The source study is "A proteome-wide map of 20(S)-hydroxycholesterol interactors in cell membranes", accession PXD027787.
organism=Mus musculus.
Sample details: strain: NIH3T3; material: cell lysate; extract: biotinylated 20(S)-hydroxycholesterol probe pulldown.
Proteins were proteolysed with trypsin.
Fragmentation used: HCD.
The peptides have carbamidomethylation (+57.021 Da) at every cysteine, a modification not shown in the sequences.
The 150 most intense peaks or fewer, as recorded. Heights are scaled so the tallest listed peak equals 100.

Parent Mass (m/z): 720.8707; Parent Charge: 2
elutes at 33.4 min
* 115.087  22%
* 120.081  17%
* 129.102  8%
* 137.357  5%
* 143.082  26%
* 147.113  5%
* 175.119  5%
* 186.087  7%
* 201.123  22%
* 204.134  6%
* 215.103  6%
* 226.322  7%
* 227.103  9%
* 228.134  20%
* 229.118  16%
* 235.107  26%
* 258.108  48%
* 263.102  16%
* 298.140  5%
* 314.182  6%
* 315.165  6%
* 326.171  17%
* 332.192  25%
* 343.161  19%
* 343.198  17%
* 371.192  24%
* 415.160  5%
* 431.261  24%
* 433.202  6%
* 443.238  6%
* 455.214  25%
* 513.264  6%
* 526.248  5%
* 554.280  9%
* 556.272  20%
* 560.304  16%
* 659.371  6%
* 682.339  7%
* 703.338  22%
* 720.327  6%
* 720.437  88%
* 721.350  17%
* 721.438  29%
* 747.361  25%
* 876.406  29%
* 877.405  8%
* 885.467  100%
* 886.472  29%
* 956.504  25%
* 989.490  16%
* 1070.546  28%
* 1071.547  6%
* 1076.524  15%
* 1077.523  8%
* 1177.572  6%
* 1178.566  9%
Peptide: (carb)-VDINAPEVEVQGK [fairly confident, 85%]
Mods: carbamylation on the N-terminus
Molecular formula: C61H101N17O23
Cleavages seen: 11 of 12
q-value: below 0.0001
Protein: AHNAK nucleoprotein (Ahnak, E9Q616)
Location: 3113-3125
Neutral mass: 1439.727 Da
Peak assignments:
885.467 → y8
258.108 → b2
886.472 → y8 13C
1070.546 → y10
143.082 → b1
332.192 → y3
956.504 → y9
455.214 → internal-PEVE
371.192 → b3
431.261 → y4
115.087 → a1
201.123 → internal-DI-CO
556.272 → b5
228.134 → internal-IN
343.161 → internal-DIN
343.198 → a3
326.171 → internal-PEV
229.118 → internal-DI
560.304 → y5
227.103 → internal-PE
554.280 → internal-PEVEV
129.102 → y1-H2O
682.339 → internal-PEVEVQ
186.087 → internal-NA
659.371 → y6
443.238 → y8++
204.134 → y2
1071.547 → y10 13C
314.182 → y3-H2O
315.165 → y3-NH3
147.113 → y1
298.140 → internal-APE